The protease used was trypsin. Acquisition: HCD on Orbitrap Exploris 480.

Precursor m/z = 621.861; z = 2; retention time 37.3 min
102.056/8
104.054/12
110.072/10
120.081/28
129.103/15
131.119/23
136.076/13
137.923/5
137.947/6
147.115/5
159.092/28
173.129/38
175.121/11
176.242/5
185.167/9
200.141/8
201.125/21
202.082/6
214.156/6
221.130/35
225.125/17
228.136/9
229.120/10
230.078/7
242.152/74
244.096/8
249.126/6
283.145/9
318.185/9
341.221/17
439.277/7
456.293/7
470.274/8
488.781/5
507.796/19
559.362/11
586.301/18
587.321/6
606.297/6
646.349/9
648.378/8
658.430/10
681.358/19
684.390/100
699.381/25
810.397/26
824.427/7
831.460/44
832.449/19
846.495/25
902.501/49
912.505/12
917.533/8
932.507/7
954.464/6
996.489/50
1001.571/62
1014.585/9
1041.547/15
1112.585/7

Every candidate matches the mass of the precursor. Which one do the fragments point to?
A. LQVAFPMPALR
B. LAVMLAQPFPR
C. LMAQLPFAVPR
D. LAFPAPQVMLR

Answer: A
A count of matched b and y ions gives 8 for A, 1 for B, 1 for C and 1 for D.

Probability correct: 99%
Fragment matches: 104.054 immonium M, 120.081 immonium F, 175.121 y1, 200.141 internal-QV-CO, 214.156 a2, 225.125 b2-NH3, 228.136 internal-QV, 242.152 b2, 318.185 internal-VAF, 341.221 b3, 456.293 y4, 684.390 y6, 831.460 y7, 902.501 y8, 1001.571 y9